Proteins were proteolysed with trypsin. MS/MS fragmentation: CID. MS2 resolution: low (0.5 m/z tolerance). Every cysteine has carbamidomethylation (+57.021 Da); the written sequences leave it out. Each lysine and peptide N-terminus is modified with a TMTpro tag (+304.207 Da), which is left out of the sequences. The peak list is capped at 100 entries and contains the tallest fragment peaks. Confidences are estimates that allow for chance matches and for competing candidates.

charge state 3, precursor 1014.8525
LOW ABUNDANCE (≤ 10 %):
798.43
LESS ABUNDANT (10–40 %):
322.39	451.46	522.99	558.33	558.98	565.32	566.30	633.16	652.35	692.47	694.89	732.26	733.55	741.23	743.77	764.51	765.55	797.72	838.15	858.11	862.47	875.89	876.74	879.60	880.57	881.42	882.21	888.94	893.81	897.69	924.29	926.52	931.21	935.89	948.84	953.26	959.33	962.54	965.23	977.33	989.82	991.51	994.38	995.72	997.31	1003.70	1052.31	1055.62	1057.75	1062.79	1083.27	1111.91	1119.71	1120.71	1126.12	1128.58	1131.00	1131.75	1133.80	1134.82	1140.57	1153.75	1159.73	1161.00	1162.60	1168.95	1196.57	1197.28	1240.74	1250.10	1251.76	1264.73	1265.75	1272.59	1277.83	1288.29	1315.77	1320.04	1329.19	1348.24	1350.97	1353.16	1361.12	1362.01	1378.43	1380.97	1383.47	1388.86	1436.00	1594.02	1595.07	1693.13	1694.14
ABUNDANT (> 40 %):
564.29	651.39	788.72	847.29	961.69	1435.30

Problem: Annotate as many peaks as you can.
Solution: 322.39 -> y2+; 564.29 -> y4+; 651.39 -> y5+; 764.51 -> y6+; 879.60 -> y7+; 1120.71 -> y9+; 1350.97 -> y11+; 733.55 -> b4+; 961.69 -> b6+; 1062.79 -> b7+; 1133.80 -> b8+; 1264.73 -> b9+; 1594.02 -> b12+; 797.72 -> b12++; 1693.13 -> b13+; 847.29 -> b13++; 897.69 -> b14++; 788.72 -> b12-H2O++; 1288.29 -> b21-H2O++; 565.32 -> y4+ isotope; 652.35 -> y5+ isotope; 765.55 -> y6+ isotope; 962.54 -> b6+ isotope; 1265.75 -> b9+ isotope; 1595.07 -> b12+ isotope; 1694.14 -> b13+ isotope

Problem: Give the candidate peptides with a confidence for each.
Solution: ELADDITAMDTLVTELQDLSNQFR
Certainty: 0.99